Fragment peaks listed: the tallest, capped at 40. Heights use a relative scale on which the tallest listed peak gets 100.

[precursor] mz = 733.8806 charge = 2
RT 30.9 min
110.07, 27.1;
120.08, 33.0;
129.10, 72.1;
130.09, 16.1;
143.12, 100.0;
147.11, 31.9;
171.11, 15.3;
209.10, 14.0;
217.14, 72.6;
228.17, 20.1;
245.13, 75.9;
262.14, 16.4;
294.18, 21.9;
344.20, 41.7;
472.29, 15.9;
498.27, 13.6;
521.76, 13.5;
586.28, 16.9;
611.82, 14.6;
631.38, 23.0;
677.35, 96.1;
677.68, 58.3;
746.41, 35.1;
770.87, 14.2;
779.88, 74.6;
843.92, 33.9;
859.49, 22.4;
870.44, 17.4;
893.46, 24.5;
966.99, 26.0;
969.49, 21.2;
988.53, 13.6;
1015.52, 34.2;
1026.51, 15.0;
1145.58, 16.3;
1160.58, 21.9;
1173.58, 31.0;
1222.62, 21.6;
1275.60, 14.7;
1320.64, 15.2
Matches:
  MLGIDRGPEGFFK (0.90)
Modifications: none
Precursor error: +5.4 ppm
Share of listed intensity explained: 37%
Cleavages seen: 5 of 12
Protein match: H(2)/formate:CoB-CoM heterodisulfide,ferredoxin reductase subunit A (hdrA, Q6LWL2)
Position in protein: 507-519
Taxon: Methanococcus maripaludis
Observed mass: 1465.747 Da
Peak annotations: b(2)+ (245.13) | a(2)+ (217.14) | y(1)-H2O+ (129.10) | immonium F (120.08) | y(1)+ (147.11) | b(11)+ (1173.58) | y(2)+ (294.18) | y(11)+ (1222.62) | b(9)+ (969.49) | a(11)+ (1145.58) | y(1)-NH3+ (130.09) | b(12)+ (1320.64) | b(10)+ (1026.51) | y(11)++ (611.82) | y(4)+ (498.27)
Looks chimeric with: GIPFVKPWDGDELDQKLDK, charge 3, m/z 734.05; its peaks: b(2)+ (171.11) | y(2)+ (262.14) | y(5)+ (631.38) | y(6)+ (746.41) | y(7)+ (859.49) | y(8)+ (988.53) | y(10)+ (1160.58) | y(11)+ (1275.60)

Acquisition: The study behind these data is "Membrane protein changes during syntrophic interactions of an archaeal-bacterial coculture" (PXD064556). The study's record names Nitratidesulfovibrio vulgaris str. Hildenborough and Methanococcus maripaludis S2. The sample: material: whole cells; medium: CCMA medium, anaerobic, 37 °C; time: stationary phase. Enzyme: trypsin. Acquisition details: instrument Orbitrap Exploris 480, fragmentation HCD.